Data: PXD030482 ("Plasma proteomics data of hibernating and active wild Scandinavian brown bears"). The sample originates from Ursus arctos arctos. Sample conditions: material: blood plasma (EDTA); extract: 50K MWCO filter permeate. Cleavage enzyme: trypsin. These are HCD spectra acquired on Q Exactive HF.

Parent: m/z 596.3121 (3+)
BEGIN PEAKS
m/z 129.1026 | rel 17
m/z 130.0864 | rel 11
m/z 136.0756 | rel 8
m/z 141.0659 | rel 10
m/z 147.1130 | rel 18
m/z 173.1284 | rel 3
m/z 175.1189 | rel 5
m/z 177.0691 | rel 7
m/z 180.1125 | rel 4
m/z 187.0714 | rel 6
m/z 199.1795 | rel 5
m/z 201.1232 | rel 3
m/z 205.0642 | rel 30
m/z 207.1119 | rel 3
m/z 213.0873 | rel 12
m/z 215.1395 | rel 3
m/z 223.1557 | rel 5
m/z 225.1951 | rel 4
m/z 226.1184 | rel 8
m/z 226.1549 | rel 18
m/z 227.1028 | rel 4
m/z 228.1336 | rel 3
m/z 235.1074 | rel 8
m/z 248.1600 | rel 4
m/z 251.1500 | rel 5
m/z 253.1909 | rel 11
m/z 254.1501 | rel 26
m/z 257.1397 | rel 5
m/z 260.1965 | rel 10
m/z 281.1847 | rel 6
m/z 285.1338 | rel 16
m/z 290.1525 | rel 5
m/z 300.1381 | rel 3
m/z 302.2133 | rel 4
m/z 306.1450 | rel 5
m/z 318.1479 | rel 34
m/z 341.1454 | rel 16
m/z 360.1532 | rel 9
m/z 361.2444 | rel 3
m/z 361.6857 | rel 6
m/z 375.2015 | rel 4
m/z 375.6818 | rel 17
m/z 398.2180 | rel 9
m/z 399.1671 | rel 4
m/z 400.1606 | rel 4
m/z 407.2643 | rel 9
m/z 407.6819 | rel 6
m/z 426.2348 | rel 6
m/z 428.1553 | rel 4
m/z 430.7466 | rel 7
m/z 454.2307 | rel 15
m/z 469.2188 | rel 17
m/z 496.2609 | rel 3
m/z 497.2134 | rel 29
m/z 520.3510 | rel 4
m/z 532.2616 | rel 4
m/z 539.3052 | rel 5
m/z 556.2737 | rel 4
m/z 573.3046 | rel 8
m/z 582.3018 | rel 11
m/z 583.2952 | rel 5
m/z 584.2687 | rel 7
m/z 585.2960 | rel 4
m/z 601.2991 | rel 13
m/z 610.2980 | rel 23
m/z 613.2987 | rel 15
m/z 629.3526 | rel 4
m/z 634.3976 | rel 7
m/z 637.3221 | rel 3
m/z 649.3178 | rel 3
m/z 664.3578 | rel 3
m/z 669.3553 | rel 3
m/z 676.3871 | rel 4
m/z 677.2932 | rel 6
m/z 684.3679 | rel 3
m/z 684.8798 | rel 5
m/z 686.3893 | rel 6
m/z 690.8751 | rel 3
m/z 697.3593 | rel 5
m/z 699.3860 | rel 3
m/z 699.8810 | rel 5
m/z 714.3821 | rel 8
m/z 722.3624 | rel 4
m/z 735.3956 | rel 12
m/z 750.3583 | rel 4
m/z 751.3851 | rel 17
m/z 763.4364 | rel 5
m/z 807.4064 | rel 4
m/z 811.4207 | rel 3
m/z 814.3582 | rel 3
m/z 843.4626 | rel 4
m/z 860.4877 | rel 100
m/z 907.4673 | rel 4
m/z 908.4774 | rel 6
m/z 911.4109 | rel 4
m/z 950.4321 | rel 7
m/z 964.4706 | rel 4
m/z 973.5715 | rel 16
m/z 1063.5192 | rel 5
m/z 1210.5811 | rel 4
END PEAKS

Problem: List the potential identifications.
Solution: M[Oxidation]GLPDFHIPENLFLK
Estimated probability: 0.99

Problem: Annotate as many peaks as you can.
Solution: y1-H2O 129.1026; y1-NH3 130.0864; b2-CH4SO 141.0659; y1 147.1130; a2 177.0691; b2 205.0642; b3-CH4SO 254.1501; y2 260.1965; a3 290.1525; b3-H2O 300.1381; b3 318.1479; int PEN 341.1454; int PDF 360.1532; int NLF 375.2015; int FHI 398.2180; int DFH 400.1606; y3 407.2643; b7 2+ 407.6819; y7 2+ 430.7466; int IPEN 454.2307; int PDFH 497.2134; y4 520.3510; int PENLF 601.2991; int PDFHI 610.2980; b6-CH4SO 613.2987; y10 2+ 629.3526; y5 634.3976; b6 677.2932; int PENLFL 714.3821; y12 2+ 735.3956; b7-CH4SO 750.3583; y6 763.4364; b7 814.3582; y7-NH3 843.4626; y7 860.4877; y8 973.5715

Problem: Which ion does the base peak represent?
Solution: m/z 860.4877: y7, the last 7 residues (PENLFLK), charge 1+.